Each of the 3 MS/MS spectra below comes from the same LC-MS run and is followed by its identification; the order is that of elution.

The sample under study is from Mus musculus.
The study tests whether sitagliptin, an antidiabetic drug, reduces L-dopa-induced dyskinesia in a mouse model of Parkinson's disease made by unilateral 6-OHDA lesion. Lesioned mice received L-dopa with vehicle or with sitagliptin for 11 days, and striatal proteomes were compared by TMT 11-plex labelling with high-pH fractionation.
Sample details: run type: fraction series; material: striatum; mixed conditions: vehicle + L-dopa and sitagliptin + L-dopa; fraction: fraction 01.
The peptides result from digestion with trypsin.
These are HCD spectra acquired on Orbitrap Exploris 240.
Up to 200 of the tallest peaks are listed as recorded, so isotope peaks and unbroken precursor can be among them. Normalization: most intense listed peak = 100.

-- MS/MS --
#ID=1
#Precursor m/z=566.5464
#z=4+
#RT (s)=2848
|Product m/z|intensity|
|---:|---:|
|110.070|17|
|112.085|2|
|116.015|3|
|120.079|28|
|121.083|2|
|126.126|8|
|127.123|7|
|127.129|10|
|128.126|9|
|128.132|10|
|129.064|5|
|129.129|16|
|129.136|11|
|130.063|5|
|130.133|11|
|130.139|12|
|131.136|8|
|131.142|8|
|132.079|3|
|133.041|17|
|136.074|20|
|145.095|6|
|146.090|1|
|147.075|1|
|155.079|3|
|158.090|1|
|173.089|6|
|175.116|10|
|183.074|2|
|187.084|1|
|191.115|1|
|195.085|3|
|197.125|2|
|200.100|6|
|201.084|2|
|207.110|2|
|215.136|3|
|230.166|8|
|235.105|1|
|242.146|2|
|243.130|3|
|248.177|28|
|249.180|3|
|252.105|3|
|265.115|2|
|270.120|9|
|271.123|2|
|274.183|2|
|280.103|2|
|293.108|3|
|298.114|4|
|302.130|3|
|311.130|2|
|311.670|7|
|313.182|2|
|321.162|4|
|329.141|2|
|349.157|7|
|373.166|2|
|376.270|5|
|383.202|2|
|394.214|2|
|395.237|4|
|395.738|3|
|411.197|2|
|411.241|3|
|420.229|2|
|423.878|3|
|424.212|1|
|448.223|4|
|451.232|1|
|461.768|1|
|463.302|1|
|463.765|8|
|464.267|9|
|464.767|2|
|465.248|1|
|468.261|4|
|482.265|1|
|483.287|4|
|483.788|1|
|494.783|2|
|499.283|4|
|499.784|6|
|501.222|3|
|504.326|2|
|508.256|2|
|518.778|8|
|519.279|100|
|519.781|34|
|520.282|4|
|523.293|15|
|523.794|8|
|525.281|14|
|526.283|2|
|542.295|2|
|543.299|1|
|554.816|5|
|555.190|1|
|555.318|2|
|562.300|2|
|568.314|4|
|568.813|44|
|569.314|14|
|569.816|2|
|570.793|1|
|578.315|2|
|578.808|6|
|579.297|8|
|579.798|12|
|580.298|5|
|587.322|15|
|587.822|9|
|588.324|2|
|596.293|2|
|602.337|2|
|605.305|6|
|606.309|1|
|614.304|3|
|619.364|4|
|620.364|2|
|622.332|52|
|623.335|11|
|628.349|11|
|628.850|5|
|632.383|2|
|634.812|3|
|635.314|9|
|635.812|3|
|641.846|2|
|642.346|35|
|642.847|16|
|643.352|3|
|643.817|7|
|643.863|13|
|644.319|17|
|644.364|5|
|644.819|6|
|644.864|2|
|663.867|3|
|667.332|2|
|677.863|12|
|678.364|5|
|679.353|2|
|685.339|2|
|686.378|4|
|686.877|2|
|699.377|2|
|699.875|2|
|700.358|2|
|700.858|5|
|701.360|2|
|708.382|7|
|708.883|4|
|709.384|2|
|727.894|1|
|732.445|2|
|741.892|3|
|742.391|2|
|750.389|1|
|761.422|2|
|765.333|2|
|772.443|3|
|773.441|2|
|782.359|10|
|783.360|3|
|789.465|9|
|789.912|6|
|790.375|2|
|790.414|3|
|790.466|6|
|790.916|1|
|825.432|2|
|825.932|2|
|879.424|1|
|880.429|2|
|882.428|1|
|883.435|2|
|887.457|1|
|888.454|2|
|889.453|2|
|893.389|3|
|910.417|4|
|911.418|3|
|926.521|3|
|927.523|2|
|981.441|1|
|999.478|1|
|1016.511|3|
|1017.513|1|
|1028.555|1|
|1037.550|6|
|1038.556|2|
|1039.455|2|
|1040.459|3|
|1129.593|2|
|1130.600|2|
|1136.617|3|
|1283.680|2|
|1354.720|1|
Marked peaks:
- 112.085: imm(R-NH3)
- 126.126: reporter ion
- 127.123: reporter ion
- 127.129: reporter ion
- 128.126: reporter ion
- 128.132: reporter ion
- 129.129: reporter ion
- 129.136: reporter ion
- 130.133: reporter ion
- 130.139: reporter ion
- 131.136: reporter ion
- 131.142: reporter ion
- 136.074: imm(Y)
- 145.095: a2
- 155.079: b2-H2O
- 173.089: b2
- 230.166: tag ion
- 302.130: b3
- 373.166: b4
- 376.270: y1
- 494.783: y6(2+)
- 501.222: b5
- 504.326: y2
- 523.293: y7(2+)
- 523.794: y7(2+) 13C
- 578.315: y8-H2O(2+)
- 578.808: y8-NH3(2+)
- 587.322: y8(2+)
- 587.822: y8(2+) 13C
- 588.324: y8(2+) 13C2
- 596.293: b6-H2O
- 614.304: b6
- 632.383: y3
- 643.863: y9(2+)
- 644.364: y9(2+) 13C
- 644.864: y9(2+) 13C2
- 667.332: b7-H2O
- 685.339: b7
- 699.377: y10-H2O(2+)
- 699.875: y10-H2O(2+) 13C
- 708.382: y10(2+)
- 708.883: y10(2+) 13C
- 709.384: y10(2+) 13C2
- 761.422: y4
- 789.912: y11(2+)
- 790.414: y11(2+) 13C
- 790.916: y11(2+) 13C2
- 825.432: y12(2+)
- 825.932: y12(2+) 13C
- 880.429: b16(2+)
- 1028.555: y7-NH3
Rank 1: TAEAQLAYELQGAREQQK[TMT6plex] - 99%
From protein: Flotillin-2 (Flot2, Q60634)

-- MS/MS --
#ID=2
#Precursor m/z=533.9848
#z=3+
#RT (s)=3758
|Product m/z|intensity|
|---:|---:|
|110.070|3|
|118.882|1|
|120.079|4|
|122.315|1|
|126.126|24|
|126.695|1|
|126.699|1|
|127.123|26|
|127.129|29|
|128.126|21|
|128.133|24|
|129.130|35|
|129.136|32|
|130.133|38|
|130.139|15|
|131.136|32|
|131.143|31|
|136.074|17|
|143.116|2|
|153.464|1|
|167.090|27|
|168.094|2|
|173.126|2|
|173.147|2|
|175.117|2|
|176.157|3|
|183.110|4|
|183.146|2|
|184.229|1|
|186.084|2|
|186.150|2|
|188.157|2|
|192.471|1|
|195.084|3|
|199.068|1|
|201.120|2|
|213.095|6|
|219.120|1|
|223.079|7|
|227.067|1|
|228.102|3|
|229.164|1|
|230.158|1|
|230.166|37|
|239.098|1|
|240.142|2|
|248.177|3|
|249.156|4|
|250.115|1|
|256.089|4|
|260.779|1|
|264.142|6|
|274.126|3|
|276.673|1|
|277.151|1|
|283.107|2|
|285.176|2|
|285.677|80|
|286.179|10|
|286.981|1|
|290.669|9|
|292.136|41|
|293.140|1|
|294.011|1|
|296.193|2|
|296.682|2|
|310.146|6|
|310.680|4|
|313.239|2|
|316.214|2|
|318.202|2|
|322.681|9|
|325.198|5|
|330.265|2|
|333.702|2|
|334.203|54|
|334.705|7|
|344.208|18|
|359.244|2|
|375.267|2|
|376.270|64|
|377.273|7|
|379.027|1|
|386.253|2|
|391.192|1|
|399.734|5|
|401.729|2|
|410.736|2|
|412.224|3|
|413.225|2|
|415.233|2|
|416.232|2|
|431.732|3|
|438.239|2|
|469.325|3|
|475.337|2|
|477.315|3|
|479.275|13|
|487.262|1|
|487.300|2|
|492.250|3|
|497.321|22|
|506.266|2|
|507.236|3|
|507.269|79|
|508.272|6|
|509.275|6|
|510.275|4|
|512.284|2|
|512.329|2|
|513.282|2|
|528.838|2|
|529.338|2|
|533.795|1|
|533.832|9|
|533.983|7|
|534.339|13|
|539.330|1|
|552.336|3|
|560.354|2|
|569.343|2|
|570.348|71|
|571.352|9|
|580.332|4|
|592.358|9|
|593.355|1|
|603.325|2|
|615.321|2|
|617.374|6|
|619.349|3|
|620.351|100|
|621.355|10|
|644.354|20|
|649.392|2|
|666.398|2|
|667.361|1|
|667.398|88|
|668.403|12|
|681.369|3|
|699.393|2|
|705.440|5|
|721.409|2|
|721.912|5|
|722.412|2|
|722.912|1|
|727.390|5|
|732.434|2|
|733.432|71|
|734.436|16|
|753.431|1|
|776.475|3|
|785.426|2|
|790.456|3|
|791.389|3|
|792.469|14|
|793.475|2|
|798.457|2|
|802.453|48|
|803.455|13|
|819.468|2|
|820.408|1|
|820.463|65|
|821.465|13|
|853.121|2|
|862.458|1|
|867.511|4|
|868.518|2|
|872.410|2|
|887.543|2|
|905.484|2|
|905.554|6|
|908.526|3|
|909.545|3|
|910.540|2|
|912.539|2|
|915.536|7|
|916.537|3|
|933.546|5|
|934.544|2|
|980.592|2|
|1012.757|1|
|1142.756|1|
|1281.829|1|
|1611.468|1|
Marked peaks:
- 110.070: imm(H)
- 126.126: reporter ion
- 127.123: reporter ion
- 127.129: reporter ion
- 128.126: reporter ion
- 128.133: reporter ion
- 129.130: reporter ion
- 129.136: reporter ion
- 130.133: reporter ion
- 130.139: reporter ion
- 131.136: reporter ion
- 131.143: reporter ion
- 136.074: imm(Y)
- 173.126: internal LS-CO
- 183.110: internal LS-H2O
- 201.120: internal LS
- 230.166: tag ion
- 249.156: internal YL-CO
- 264.142: internal PH[Carbamidomethyl]-CO
- 277.151: internal YL
- 285.677: y2(2+)
- 286.179: y2(2+) 13C
- 292.136: internal PH[Carbamidomethyl]
- 293.140: internal PH[Carbamidomethyl] 13C
- 316.214: a1
- 334.203: y3(2+)
- 334.705: y3(2+) 13C
- 344.208: b1
- 359.244: y1-NH3
- 376.270: y1
- 377.273: y1 13C
- 479.275: a2
- 492.250: internal SLPH[Carbamidomethyl]
- 507.269: b2
- 508.272: b2 13C
- 533.983: prec(3+)
- 552.336: y2-H2O
- 570.348: y2
- 571.352: y2 13C
- 592.358: a3
- 603.325: b3-NH3
- 620.351: b3
- 621.355: b3 13C
- 649.392: y3-H2O
- 667.398: y3
- 668.403: y3 13C
- 705.440: a4
- 733.432: b4
- 734.436: b4 13C
- 792.469: a5
- 793.475: a5 13C
- 802.453: b5-H2O
- 803.455: b5-H2O 13C
- 820.463: b5
- 821.465: b5 13C
- 867.511: y5
- 868.518: y5 13C
- 905.554: a6
- 915.536: b6-H2O
- 916.537: b6-H2O 13C
- 933.546: b6
- 934.544: b6 13C
- 980.592: y6
Rank 1: [TMT6plex]-NYLLSLPH[Carbamidomethyl]K[TMT6plex] - 90%
From protein: Mitogen-activated protein kinase 1 (Mapk1, P63085)

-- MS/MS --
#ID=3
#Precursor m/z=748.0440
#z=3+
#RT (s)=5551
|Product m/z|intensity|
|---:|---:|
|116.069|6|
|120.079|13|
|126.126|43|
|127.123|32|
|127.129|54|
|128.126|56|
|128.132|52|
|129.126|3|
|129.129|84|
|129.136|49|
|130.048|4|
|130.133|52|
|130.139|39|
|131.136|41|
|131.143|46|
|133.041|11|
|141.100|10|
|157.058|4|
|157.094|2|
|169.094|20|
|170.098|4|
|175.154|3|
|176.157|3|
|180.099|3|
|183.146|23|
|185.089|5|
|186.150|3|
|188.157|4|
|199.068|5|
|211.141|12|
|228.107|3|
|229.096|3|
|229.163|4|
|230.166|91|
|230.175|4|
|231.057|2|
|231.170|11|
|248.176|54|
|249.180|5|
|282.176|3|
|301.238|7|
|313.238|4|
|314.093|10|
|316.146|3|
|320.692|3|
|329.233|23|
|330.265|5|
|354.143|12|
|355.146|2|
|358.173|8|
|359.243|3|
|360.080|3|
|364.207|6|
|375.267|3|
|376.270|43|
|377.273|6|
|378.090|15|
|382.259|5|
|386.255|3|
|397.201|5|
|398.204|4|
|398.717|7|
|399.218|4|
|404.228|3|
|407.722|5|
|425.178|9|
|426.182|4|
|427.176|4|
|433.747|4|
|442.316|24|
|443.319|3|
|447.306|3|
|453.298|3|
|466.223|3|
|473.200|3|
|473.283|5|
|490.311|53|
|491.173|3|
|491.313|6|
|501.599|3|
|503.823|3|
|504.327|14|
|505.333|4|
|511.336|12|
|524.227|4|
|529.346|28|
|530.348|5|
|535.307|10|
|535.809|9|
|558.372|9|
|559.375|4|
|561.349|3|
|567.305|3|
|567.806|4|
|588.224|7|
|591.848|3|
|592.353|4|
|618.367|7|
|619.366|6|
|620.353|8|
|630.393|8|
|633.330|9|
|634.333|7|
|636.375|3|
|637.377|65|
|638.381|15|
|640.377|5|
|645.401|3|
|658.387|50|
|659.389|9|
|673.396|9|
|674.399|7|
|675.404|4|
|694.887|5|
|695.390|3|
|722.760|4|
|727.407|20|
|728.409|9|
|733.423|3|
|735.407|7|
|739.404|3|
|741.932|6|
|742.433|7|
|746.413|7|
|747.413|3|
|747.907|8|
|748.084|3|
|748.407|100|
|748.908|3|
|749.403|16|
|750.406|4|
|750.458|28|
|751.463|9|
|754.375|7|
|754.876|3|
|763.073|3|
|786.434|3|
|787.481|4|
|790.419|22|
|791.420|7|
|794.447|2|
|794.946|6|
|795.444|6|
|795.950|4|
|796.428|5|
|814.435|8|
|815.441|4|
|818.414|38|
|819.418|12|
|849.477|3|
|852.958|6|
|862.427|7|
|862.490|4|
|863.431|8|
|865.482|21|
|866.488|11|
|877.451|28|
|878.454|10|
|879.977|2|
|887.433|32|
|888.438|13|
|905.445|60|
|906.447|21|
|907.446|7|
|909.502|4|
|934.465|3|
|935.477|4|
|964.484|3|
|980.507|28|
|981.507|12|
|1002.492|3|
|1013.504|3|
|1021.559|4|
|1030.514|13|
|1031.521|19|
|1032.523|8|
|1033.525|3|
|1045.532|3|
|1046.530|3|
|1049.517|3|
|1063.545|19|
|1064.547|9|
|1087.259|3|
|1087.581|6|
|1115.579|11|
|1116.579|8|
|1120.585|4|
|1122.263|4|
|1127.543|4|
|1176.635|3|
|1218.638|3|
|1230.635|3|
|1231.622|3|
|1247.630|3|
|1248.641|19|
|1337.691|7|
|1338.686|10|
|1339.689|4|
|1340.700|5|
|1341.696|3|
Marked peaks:
- 120.079: imm(F)
- 126.126: reporter ion
- 127.123: reporter ion
- 127.129: reporter ion
- 128.126: reporter ion
- 128.132: reporter ion
- 129.126: reporter ion
- 129.129: reporter ion
- 129.136: reporter ion
- 130.133: reporter ion
- 130.139: reporter ion
- 131.136: reporter ion
- 131.143: reporter ion
- 133.041: imm(C(cam))
- 157.094: internal SP-CO
- 183.146: internal PL-CO
- 185.089: internal SP
- 211.141: internal PL
- 230.166: tag ion
- 231.057: internal N[Deamidated]D
- 231.170: tag ion 13C
- 301.238: a1
- 329.233: b1
- 358.173: internal PLM[Oxidation]
- 359.243: y1-NH3
- 376.270: y1
- 377.273: y1 13C
- 378.090: internal M[Oxidation]N[Deamidated]D
- 442.316: b2
- 443.319: b2 13C
- 473.200: internal PLM[Oxidation]N[Deamidated]
- 473.283: y2-NH3
- 490.311: y2
- 491.173: internal LM[Oxidation]N[Deamidated]D
- 491.313: y2 13C
- 511.336: b3-H2O
- 529.346: b3
- 530.348: b3 13C
- 588.224: internal PLM[Oxidation]N[Deamidated]D
- 619.366: y3-H2O
- 620.353: y3-NH3
- 630.393: a4
- 637.377: y3
- 638.381: y3 13C
- 640.377: b4-H2O
- 658.387: b4
- 659.389: b4 13C
- 750.458: y4
- 751.463: y4 13C
- 790.419: a5
- 791.420: a5 13C
- 818.414: b5
- 819.418: b5 13C
- 865.482: y5
- 866.488: y5 13C
- 877.451: a6
- 878.454: a6 13C
- 887.433: b6-H2O
- 888.438: b6-H2O 13C
- 905.445: b6
- 906.447: b6 13C
- 907.446: b6 13C2
- 980.507: y6
- 981.507: y6 13C
- 1002.492: b7
- 1063.545: y7-CH4SO
- 1064.547: y7-CH4SO 13C
- 1087.581: a8
- 1115.579: b8
- 1116.579: b8 13C
- 1127.543: y7
- 1176.635: y8-CH4SO
Rank 1: [TMT6plex]-VLSEC[Carbamidomethyl]SPLM[Oxidation]N[Deamidated]DIFNK[TMT6plex] - 99%
From protein: Coatomer subunit beta (Copb1, Q9JIF7)